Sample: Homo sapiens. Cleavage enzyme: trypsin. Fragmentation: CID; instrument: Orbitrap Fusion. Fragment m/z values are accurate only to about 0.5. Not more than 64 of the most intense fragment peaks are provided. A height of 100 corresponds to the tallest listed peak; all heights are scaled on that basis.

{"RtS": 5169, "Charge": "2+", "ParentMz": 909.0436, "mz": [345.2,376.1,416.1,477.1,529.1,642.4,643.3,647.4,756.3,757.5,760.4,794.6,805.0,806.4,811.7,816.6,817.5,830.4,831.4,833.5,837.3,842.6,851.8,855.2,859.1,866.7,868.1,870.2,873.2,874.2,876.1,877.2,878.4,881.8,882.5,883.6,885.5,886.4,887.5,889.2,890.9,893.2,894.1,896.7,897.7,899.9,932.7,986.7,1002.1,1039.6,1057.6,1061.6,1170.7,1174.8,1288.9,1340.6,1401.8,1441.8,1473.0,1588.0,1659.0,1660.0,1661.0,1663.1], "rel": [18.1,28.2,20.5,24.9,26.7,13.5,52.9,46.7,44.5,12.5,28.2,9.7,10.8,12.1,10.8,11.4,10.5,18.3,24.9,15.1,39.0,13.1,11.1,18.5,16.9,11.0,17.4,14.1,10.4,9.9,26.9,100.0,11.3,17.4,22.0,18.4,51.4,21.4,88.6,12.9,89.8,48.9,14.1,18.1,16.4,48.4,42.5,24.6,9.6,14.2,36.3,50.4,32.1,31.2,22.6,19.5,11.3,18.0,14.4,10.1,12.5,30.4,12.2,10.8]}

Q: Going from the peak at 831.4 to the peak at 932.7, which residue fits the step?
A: Subtraction gives 101.3, which matches the residue mass of threonine (T) (101.0).

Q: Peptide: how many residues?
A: A total of 12 residues.

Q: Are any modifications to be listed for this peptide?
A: Yes. What should be reported: a TMT 6/10/11-plex tag on the N-terminus, acetylation on K10 and a TMT 6/10/11-plex tag on K12.

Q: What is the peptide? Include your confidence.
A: (+229.16)-DALNIETAIK(+42.01)TK(+229.16)
Chance of being right: 99%

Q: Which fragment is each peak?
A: b1 (345.2); y1 (376.1); b2 (416.1); y2 (477.1); b3 (529.1); b4 (643.3); y3 (647.4); b5 (756.3); b5 isotope (757.5); y4 (760.4); y5 (831.4); b6 (885.5); b6 isotope (886.4); parent-H2O++ (899.9); y6 (932.7); b7 (986.7); b8-H2O (1039.6); b8 (1057.6); y7 (1061.6); b9 (1170.7); y8 (1174.8); y9 (1288.9); b10 (1340.6); y10 (1401.8); b11 (1441.8); y11 (1473.0)